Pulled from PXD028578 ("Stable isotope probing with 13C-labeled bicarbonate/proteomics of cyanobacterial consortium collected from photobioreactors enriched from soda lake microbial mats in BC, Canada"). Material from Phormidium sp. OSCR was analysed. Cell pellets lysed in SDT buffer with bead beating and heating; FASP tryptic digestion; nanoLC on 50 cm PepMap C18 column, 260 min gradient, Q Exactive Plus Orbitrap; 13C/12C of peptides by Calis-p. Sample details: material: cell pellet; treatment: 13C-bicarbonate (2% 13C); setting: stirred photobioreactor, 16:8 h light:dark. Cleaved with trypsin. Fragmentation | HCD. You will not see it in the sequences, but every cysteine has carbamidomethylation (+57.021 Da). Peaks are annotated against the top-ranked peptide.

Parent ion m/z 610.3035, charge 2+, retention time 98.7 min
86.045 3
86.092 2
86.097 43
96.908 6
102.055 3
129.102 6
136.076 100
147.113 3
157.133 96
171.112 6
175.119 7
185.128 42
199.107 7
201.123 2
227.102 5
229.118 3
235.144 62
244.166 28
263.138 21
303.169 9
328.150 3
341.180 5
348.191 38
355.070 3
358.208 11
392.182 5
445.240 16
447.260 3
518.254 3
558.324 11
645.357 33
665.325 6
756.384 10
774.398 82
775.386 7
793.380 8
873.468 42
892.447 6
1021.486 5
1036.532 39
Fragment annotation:
y1 175.119
y4 518.254
y5 665.325
y6 793.380
y7 892.447
y8 1021.486
b2 199.107
b3 328.150
a2 171.112
E immonium 102.055
Best hit: TPEVQFVEDR
Probability: 90%
PTMs: none; Formula: C53H82N14O19; Error: +3.6 ppm; Share of listed intensity explained: 7%; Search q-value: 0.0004; Measured neutral mass: 1218.592 Da; Stretches of unproven order: T1-P2, V7-D9
Apparently also in the isolation window: AIYVESLSNPK/2 at m/z 610.83, with y1 147.113, b2 185.128, y2 244.166, b3 348.191, y3 358.208, y4 445.240, b4 447.260, y5 558.324, y6 645.357, y7 774.398, y8 873.468, y9 1036.532